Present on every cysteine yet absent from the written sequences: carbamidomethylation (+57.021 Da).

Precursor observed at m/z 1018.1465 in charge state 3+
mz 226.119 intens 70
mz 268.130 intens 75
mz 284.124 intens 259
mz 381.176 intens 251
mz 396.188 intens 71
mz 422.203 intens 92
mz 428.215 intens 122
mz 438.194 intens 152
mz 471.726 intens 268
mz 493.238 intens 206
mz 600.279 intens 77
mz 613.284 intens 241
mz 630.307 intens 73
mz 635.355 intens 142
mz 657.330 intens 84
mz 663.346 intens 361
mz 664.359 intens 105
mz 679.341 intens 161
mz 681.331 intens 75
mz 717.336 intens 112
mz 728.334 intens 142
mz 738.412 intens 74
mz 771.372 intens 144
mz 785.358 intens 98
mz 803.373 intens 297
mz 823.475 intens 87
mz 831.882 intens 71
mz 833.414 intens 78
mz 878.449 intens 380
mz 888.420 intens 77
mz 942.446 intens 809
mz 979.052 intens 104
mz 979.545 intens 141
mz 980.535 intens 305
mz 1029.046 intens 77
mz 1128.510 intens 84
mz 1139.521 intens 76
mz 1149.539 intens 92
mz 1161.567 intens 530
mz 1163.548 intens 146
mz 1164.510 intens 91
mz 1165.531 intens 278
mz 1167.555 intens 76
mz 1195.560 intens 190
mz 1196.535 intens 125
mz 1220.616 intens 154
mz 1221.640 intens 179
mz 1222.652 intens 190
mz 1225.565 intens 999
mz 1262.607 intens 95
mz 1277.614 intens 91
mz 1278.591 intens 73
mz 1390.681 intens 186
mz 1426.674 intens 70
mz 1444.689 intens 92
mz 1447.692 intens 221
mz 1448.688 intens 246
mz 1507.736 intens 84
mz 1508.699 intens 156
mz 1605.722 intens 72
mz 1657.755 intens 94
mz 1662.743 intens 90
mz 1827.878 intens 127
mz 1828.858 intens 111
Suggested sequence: GLP[Oxidation]GPPGAP[Oxidation]GPQGFQGPPGEPGEPGASGPM[Oxidation]GPR
Assignment confidence: speculative, 10%
Runners-up: GLP[Oxidation]GPPGAP[Oxidation]GPQGFQGPPGEPGEPGASGP[Oxidation]MGPR, speculative, 10%; GLP[Oxidation]GPPGAP[Oxidation]GPQGFQGPPGEPGEPGASGPMGP[Oxidation]R, speculative, 10%; GLPGPP[Oxidation]GAP[Oxidation]GPQGFQGPPGEPGEPGASGPMGP[Oxidation]R, speculative, 10%
The site of the modification is ambiguous.
Observed mass: 3051.418 Da
Fragment annotation (top candidate):
- int PQ, 226.119
- int P[Oxidation]GP, 268.130
- int PGE, 284.124
- int PPGE, 381.176
- int P[Oxidation]GPQ, 396.188
- int P[Oxidation]GPPG, 422.203
- y10++, 471.726
- int P[Oxidation]GPPGA, 493.238
- int P[Oxidation]GPQGF, 600.279
- y13++, 613.284
- y6, 630.307
- a8, 635.355
- b8, 663.346
- y7, 717.336
- y17-CH4SO++, 771.372
- y17++, 803.373
- y18++, 831.882
- b10, 833.414
- y10-CH4SO, 878.449
- y10, 942.446
- y12, 1128.510
- y13-CH4SO, 1161.567
- y25-CH4SO++, 1163.548
- y25++, 1195.560
- y13, 1225.565
- b14, 1262.607
- b15, 1390.681
- y16-CH4SO, 1444.689
- b16, 1447.692
- b16 isotope, 1448.688
- y16, 1508.699
- y17, 1605.722
- y18, 1662.743
- b20, 1827.878

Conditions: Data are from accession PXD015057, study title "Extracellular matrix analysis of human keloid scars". In terms of species, the sample is from Homo sapiens. Sample conditions: material: dermis (de-epithelialized skin); extract: 4 M guanidine hydrochloride (integral ECM fraction). For digestion, trypsin was used. Data were collected on Q Exactive.